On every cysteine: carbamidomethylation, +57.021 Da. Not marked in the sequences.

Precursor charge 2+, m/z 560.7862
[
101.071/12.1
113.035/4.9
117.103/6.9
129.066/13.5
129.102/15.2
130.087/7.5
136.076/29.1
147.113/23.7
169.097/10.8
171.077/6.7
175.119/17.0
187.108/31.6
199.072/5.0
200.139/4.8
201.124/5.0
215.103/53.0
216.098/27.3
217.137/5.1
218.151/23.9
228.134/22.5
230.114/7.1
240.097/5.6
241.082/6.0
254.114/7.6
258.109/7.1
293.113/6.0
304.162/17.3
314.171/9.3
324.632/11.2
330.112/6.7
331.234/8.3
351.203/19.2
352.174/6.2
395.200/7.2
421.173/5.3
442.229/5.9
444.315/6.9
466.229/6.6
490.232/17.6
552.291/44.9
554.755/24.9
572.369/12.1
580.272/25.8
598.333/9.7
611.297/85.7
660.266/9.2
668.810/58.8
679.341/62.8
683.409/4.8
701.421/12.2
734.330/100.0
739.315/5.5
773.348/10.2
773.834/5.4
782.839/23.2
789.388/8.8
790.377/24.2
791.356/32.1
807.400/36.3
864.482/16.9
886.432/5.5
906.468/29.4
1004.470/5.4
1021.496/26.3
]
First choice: VDVQVNDGFK
Confidence: 99%
Mass error: +1.6 ppm | Matched intensity: 35% | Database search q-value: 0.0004 | From protein: Polyamine aminopropyltransferase (speE, A0ABT6TPU5) | Residues: 131-140 | Neutral mass: 1119.558 Da | Order not shown by the fragments: G8-F9
Fragment ions: 679.34 y6, 215.10 b2, 807.40 y7, 187.11 a2, 906.47 y8, 1021.50 y9, 580.27 y5, 790.38 y7-NH3, 147.11 y1, 351.20 y3, 129.10 y1-H2O, 101.07 imm Q, 314.17 b3, 789.39 y7-H2O, 130.09 y1-NH3, 395.20 y7-H2O++, 466.23 y4, 442.23 b4, 1004.47 y9-NH3

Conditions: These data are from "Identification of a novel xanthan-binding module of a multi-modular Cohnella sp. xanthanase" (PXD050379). In terms of species, the sample is from Cohnella sp. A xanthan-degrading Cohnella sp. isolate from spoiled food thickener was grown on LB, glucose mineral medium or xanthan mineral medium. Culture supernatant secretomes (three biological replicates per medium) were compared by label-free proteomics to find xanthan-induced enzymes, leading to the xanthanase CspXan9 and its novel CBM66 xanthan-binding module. Recorded for this sample: strain: 56 VKM B-36720; genome: JAZDQE000000000; material: culture supernatant (secretome); extract: in-gel tryptic digest. Digest: trypsin. These are HCD spectra acquired on Q Exactive HF.